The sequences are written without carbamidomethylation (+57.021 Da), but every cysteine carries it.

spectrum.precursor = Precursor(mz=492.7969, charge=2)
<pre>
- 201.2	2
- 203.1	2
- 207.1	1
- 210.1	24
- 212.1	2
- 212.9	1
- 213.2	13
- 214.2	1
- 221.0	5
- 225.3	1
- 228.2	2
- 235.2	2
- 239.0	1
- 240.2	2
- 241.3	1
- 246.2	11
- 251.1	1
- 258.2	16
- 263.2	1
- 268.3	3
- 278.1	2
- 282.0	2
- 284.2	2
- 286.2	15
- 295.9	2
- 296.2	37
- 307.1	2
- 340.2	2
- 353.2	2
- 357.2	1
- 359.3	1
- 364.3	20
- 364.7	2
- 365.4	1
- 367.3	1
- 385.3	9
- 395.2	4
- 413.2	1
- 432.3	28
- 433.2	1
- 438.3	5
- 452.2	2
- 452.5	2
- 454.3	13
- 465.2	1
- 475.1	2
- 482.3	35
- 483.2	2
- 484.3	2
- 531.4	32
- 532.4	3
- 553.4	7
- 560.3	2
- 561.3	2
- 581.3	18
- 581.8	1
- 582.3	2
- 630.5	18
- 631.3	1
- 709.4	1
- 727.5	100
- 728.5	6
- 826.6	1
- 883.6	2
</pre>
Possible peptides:
1) TGVPVVWVK (very high, 99%)
PTMs: none | Formula: C48H77N11O11 | Theoretical neutral mass: 983.5804 Da | Matched intensity: 53% | Precursor neutral mass: 983.579 Da
Annotated peaks:
<pre>
- 201.2	2 = ?
- 203.1	2 = ?
- 207.1	1 = ?
- 210.1	24 = ?
- 212.1	2 = ?
- 212.9	1 = ?
- 213.2	13 = ?
- 214.2	1 = ?
- 221.0	5 = ?
- 225.3	1 = ?
- 228.2	2 = y2-H2O
- 235.2	2 = ?
- 239.0	1 = ?
- 240.2	2 = ?
- 241.3	1 = ?
- 246.2	11 = y2
- 251.1	1 = ?
- 258.2	16 = b3
- 263.2	1 = ?
- 268.3	3 = ?
- 278.1	2 = ?
- 282.0	2 = ?
- 284.2	2 = ?
- 286.2	15 = ?
- 295.9	2 = ?
- 296.2	37 = ?
- 307.1	2 = ?
- 340.2	2 = ?
- 353.2	2 = ?
- 357.2	1 = ?
- 359.3	1 = ?
- 364.3	20 = y6 2+
- 364.7	2 = ?
- 365.4	1 = ?
- 367.3	1 = ?
- 385.3	9 = ?
- 395.2	4 = ?
- 413.2	1 = ?
- 432.3	28 = y3
- 433.2	1 = y3 M+1
- 438.3	5 = ?
- 452.2	2 = ?
- 452.5	2 = ?
- 454.3	13 = b5
- 465.2	1 = ?
- 475.1	2 = ?
- 482.3	35 = ?
- 483.2	2 = ?
- 484.3	2 = ?
- 531.4	32 = y4
- 532.4	3 = y4 M+1
- 553.4	7 = b6
- 560.3	2 = ?
- 561.3	2 = ?
- 581.3	18 = ?
- 581.8	1 = ?
- 582.3	2 = ?
- 630.5	18 = y5
- 631.3	1 = y5 M+1
- 709.4	1 = ?
- 727.5	100 = y6
- 728.5	6 = y6 M+1
- 826.6	1 = ?
- 883.6	2 = ?
</pre>

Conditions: Digest: trypsin. How were the ions fragmented? By HCD. Fragment masses are of low resolution, good to about 0.5 m/z.